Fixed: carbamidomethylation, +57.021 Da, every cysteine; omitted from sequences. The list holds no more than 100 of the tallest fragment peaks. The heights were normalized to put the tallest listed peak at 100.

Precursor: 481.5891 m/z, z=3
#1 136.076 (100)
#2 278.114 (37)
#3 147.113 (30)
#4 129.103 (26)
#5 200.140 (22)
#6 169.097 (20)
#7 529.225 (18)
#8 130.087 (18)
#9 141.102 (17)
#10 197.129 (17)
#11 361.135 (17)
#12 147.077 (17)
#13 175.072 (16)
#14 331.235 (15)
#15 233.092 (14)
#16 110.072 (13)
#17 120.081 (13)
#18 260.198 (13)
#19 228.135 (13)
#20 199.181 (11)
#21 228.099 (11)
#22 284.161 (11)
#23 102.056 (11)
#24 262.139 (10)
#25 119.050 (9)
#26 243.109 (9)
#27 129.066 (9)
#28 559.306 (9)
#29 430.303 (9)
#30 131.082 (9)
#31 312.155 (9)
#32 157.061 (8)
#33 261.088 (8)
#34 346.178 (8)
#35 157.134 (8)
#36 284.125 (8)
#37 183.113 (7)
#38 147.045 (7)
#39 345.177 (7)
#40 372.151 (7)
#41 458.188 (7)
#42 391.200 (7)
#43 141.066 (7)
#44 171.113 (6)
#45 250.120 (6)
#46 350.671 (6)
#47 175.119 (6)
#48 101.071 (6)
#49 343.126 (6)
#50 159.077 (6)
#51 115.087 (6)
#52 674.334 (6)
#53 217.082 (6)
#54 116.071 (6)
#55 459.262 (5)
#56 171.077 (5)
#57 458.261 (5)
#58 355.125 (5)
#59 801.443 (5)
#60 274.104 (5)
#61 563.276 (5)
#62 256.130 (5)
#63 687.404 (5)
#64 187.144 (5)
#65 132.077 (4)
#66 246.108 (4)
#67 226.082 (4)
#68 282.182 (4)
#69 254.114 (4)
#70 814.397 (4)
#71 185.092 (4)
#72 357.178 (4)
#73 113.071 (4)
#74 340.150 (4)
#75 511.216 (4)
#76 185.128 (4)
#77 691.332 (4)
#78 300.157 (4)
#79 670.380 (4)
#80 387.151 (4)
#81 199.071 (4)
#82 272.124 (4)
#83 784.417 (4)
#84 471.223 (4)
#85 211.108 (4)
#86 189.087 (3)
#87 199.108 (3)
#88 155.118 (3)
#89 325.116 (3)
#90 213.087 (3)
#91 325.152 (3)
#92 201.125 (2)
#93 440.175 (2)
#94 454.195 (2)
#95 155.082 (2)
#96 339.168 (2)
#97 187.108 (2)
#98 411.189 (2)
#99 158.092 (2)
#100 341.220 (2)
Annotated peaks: y1 = 147.11, y1-H2O = 129.10, b6 = 529.23, y1-NH3 = 130.09, b4 = 361.14, a2 = 147.08, b2 = 175.07, y3 = 331.24, y2 = 260.20, b3-H2O = 228.10, imm. E = 102.06, y4 = 430.30, b2-H2O = 157.06, internal ADP = 284.13, internal NQE = 372.15, b5 = 458.19, imm. Q = 101.07, b4-H2O = 343.13, y7 = 801.44, internal SAD = 274.10, y6 = 687.40, b3 = 246.11, internal PAL = 282.18, internal QEV = 357.18, b6-H2O = 511.22, internal EVA = 300.16, y6-NH3 = 670.38, y7-NH3 = 784.42, internal NQEV = 471.22, b5-H2O = 440.18, internal QEV-H2O = 339.17
Assignment: SSADPALNQEVALK
Match probability: 0.99
Not ruled out: -
Modified residues: none
Elemental formula: C61H103N17O23
Mass error: +2.9 ppm
Intensity explained: 33%
Cleavages seen: 11 of 13
Protein's organism: Homo sapiens
Observed mass: 1441.745 Da
Order taken from the database: Q9-E10

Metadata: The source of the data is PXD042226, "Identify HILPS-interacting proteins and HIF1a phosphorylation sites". The sample was taken from Homo sapiens. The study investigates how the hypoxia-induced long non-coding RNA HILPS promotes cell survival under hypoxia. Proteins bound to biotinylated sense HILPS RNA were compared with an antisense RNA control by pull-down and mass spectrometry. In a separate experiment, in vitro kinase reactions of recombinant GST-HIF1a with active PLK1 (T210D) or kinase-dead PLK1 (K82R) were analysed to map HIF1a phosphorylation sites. Recorded for this sample: material: in vitro kinase reaction (recombinant GST-HIF1a); treatment: kinase: PLK1 T210D (active). The enzyme used for digestion was trypsin. Spectra were recorded on Q Exactive using HCD fragmentation.